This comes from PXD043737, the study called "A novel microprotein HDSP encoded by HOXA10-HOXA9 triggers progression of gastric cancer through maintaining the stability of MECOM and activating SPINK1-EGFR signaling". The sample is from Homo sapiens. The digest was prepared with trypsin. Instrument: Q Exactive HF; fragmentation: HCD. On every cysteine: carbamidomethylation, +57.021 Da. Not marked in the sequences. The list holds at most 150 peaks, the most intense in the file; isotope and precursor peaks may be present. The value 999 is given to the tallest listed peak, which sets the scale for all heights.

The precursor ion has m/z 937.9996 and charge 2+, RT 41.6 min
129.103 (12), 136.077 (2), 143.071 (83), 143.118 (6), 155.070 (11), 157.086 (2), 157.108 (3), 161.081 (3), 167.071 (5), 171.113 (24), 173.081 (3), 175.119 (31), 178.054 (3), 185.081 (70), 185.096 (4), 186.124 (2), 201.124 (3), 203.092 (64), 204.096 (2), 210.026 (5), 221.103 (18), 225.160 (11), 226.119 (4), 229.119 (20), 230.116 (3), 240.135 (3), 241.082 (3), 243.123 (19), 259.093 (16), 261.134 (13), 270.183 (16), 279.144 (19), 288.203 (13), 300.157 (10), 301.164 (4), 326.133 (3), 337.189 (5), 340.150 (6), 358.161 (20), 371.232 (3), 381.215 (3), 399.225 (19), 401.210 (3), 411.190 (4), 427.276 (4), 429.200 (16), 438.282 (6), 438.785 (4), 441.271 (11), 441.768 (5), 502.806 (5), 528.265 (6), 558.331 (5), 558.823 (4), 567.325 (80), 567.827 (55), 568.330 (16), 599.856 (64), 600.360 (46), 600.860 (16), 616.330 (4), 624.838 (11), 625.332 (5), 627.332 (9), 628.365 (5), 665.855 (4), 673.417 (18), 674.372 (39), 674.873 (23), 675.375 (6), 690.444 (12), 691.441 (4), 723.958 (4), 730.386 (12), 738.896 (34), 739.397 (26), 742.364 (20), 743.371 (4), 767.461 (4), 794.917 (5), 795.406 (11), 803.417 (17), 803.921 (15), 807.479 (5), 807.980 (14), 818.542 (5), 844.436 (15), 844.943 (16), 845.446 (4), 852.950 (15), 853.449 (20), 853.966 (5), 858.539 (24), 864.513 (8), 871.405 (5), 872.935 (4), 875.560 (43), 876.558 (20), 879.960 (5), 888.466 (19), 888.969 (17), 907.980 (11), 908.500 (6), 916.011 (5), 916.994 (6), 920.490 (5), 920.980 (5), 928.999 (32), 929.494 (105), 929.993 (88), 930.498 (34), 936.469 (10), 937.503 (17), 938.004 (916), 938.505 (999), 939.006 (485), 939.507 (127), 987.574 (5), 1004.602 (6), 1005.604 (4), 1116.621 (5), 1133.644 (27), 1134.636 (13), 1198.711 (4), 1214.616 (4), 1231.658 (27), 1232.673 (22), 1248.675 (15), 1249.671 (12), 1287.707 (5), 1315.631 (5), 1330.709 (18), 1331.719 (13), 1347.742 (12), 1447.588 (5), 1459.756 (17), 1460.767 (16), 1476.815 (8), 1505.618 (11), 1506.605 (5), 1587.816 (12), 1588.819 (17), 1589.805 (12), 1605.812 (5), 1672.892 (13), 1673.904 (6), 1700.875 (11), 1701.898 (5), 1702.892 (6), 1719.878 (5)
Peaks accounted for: parent^2+i = 938.505, parent^2 = 938.004, parent^2+2i = 939.006, parent^2+3i = 939.507, parent-NH3^2 = 929.494, parent-NH3^2+i = 929.993, y9^2 = 567.325, y9^2+i = 567.827, y7 = 875.560, y11^2 = 674.372, parent-NH3^2+2i = 930.498, y12^2 = 738.896, parent-H2O^2 = 928.999, y1 = 175.119, y9 = 1133.644, y10-NH3 = 1231.658, y12^2+i = 739.397, b2 = 171.113, y7-NH3 = 858.539, y11^2+i = 674.873, internal VEE = 358.161, b7 = 742.364, y14^2+i = 853.449, y7+i = 876.558, internal VE = 229.119, b4 = 399.225, y15^2 = 888.466, y5-NH3 = 673.417, y11-NH3 = 1330.709, y13^2 = 803.417, y12-NH3 = 1459.756, b14+i = 1588.819, y15^2+i = 888.969, b3 = 270.183, y9^2+2i = 568.330, y14-NH3^2+i = 844.943, y12-NH3+i = 1460.767, internal AVEE = 429.200, internal EE = 259.093, y14^2 = 852.950, y13^2+i = 803.921, y14-NH3^2 = 844.436, y10 = 1248.675, y11-NH3+i = 1331.719, y2 = 288.203, a15 = 1672.892, y10+i = 1249.671, y5 = 690.444, y12-NH3^2 = 730.386, b14 = 1587.816, y11 = 1347.742, y10^2 = 624.838, b15 = 1700.875, internal AVE = 300.157, b6 = 627.332, y8 = 1004.602, b5 = 528.265, internal VEE-H2O = 340.150, a2 = 143.118, a15+i = 1673.904, y11^2+2i = 675.375, y9-NH3 = 1116.621, y13 = 1605.812, y8-NH3 = 987.574, y8^2 = 502.806, b8 = 871.405, y6 = 818.542, y15-NH3^2 = 879.960, y11-NH3^2 = 665.855, y10-NH3^2 = 616.330, y8+i = 1005.604, y14-NH3^2+2i = 845.446, b7+i = 743.371, y5+i = 691.441, y3-NH3 = 427.276, internal VE-CO = 201.124, a4 = 371.232, b4-H2O = 381.215, y1-H2O = 157.108, internal EE-H2O = 241.082, internal GK = 186.124
Hits:
1) VAVEEVDEEGKFVRLR, confident, 99%
Molecular formula: C82H135N23O27 | Precursor mass error: -2.7 ppm | Explained intensity: 83% | Bonds covered: 13 of 15 | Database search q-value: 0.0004 | Protein match: Prelamin-A/C (LMNA, P02545) | Observed mass: 1873.985 Da | Order not shown by the fragments: F12-R14